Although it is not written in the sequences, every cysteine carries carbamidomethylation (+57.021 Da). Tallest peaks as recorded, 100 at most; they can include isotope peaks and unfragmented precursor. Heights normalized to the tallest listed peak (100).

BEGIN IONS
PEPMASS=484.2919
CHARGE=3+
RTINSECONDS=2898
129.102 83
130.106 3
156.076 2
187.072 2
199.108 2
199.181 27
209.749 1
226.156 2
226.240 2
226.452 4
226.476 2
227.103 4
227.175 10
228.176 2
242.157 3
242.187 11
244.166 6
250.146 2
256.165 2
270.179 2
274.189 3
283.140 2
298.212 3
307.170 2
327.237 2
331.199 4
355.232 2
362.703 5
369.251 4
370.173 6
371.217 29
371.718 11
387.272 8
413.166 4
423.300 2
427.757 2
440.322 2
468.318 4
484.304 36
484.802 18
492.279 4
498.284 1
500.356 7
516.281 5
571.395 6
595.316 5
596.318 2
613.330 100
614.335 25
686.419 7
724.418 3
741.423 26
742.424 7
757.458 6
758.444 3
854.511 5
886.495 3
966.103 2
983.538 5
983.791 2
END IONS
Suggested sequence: LLAAVPEADALLVR, 99%
Elemental formula: C66H115N17O19
Calculated mass: 1449.8555 Da
Precursor error: -1.1 ppm
Intensity explained: 20%
Backbone bonds with an ion: 11 of 13
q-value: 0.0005
Neutral mass: 1449.854 Da
Fragment annotation:
ion	m/z
a2	199.181
b2	227.175
b2 isotope	228.176
int LAA	256.165
y2	274.189
b3	298.212
int LAAV	355.232
b4	369.251
y3	387.272
int PEAD	413.166
a5	440.322
b5	468.318
y9 2+	492.279
y4	500.356
y5	571.395
y6	686.419
y7	757.458
y8	886.495
y9	983.538

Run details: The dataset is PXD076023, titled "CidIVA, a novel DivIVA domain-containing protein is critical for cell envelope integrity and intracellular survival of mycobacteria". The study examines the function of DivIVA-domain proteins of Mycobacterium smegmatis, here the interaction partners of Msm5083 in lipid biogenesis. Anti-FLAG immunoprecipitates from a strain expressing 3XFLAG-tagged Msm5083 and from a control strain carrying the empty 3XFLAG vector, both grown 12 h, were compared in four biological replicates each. Sample conditions: organism: Mycobacterium smegmatis; material: cell lysate immunoprecipitate; treatment: anti-FLAG pull-down; time: 12 h growth. Peptides were generated by digestion with trypsin. Data were collected with HCD fragmentation on orbitrap.